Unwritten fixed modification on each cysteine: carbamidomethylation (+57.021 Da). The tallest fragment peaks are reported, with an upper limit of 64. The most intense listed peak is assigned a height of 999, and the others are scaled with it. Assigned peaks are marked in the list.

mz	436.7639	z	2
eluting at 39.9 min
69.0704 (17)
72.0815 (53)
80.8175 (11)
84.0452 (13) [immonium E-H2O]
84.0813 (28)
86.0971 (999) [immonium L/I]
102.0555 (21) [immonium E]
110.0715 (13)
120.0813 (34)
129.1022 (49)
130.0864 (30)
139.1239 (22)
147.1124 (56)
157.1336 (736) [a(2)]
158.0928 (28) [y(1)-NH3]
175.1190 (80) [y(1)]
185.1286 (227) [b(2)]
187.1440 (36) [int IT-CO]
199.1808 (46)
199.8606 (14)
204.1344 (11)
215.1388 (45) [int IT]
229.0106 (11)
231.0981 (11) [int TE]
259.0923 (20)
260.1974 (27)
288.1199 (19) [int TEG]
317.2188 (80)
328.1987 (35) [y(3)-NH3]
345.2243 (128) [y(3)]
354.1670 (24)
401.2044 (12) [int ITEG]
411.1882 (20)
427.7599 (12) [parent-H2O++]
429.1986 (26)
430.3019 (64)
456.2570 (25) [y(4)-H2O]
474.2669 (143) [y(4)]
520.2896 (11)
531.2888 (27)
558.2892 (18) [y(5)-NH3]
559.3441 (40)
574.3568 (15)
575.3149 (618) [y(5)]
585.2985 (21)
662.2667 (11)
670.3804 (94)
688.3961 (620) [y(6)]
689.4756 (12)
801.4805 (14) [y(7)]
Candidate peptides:
- ALITEGLR (0.99)
Calculated mass: 871.5127 Da | Precursor mass error: +0.6 ppm | Share of listed intensity explained: 81% | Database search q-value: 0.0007 | Observed mass: 871.513 Da | Residues whose order the peaks leave open: G6-L7

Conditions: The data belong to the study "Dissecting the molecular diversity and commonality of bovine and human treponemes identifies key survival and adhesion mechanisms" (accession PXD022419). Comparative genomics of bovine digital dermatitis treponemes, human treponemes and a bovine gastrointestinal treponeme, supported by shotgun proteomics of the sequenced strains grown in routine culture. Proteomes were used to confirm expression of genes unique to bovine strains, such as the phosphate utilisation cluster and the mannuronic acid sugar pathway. Sample details: organism: Treponema phagedenis; material: cell pellet. enzyme=trypsin. The peptides were measured on Q Exactive.